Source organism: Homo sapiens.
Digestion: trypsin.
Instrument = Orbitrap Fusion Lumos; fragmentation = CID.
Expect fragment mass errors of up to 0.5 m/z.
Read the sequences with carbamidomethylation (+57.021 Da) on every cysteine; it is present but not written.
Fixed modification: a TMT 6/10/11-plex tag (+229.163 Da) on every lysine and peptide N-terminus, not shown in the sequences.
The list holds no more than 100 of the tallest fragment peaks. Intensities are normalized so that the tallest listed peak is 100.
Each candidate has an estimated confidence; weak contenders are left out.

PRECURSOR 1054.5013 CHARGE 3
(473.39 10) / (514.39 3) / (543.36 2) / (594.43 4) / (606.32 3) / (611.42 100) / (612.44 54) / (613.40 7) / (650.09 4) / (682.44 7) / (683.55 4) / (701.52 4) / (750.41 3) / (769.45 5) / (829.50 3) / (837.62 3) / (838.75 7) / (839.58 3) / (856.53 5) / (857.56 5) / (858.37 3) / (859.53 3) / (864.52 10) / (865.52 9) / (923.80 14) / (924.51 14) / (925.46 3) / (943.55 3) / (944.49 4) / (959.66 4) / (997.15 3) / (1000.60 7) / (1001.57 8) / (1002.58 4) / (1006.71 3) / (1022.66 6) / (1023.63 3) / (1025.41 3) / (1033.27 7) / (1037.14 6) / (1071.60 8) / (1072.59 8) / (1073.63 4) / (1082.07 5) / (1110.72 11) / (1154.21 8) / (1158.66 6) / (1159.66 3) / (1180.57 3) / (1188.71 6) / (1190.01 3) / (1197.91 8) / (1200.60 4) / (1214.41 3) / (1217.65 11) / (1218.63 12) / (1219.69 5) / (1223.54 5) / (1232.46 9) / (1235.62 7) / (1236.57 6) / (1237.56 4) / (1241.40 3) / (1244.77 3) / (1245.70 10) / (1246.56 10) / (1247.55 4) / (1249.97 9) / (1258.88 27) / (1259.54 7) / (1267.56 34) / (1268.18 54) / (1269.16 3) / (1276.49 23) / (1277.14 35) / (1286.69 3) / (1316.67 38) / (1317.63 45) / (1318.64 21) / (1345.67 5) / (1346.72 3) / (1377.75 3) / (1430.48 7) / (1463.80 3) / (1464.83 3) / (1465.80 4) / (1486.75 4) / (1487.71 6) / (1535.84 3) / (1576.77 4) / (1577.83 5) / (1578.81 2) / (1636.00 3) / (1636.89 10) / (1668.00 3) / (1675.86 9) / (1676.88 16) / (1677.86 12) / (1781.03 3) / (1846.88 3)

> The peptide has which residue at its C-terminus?
Arginine (R).

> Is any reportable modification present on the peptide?
No, none to report.

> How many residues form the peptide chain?
29 residues.

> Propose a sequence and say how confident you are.
#1 DNFGSSSFSSAPYVSNDGLGSSSAPPLER (confidence 99%)

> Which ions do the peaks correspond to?
ion	m/z
y_4	514.39
y_5-17	594.43
b_3	606.32
y_5	611.42
y_6	682.44
y_6 isotope	683.55
b_5	750.41
y_7	769.45
y_8	856.53
y_18^2+	923.80
b_7	924.51
y_9	943.55
y_10	1000.60
b_8	1071.60
b_19-18^2+	1072.59
b_9	1158.66
b_9 isotope	1159.66
y_24-18^2+	1197.91
a_10	1217.65
b_10	1245.70
y_25^2+	1249.97
b_24^2+	1276.49
b_11	1316.67
y_15	1486.75
b_13	1576.77
b_14	1675.86

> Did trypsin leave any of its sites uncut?
Zero.

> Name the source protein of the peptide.
Cyclin-dependent kinase 13 (CDK13, Q14004), residues 1337 to 1365.

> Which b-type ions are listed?
b3, b5, b7, b8, b9, b10, b11, b13, b14 and b24.